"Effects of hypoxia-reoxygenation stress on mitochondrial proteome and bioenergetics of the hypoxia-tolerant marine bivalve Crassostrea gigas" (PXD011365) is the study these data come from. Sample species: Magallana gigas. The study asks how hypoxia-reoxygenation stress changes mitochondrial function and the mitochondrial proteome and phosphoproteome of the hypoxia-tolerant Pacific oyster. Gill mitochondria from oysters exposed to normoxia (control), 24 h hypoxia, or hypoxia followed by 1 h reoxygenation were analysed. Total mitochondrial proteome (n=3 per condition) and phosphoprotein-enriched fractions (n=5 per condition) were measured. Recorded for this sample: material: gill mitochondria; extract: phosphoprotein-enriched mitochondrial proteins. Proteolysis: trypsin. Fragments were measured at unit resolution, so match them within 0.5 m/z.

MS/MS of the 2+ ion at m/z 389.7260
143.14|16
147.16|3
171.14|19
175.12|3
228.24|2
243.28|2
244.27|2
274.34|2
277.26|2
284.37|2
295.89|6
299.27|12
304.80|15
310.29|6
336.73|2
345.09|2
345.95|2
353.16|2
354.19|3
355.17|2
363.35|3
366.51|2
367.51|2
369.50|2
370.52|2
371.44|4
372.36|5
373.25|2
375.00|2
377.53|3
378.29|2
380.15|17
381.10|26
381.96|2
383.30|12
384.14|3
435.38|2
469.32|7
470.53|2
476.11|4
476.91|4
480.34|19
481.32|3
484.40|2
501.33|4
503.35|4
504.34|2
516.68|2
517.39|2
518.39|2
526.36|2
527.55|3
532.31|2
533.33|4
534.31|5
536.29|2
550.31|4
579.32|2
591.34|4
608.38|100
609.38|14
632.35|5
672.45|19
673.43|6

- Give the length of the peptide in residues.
  Number of residues: 7.

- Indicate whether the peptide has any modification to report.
  No, none to report.

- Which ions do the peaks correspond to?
  147.16 is y1; 310.29 is y2; 480.34 is y4; 608.38 is y5; 304.80 is y5^2+; 171.14 is b2; 299.27 is b3; 469.32 is b5; 632.35 is b6; 591.34 is y5-NH3; 143.14 is a2; 481.32 is y4 iso1; 609.38 is y5 iso1

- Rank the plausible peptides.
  {"AVQVAYK": 0.99}

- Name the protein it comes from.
  Succinate-semialdehyde dehydrogenase, mitochondrial (CGI_10008392, K1PV02), residues 87 to 93; the same sequence is also encoded elsewhere (other genes: 3).

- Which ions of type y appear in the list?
  y1, y2, y4 and y5.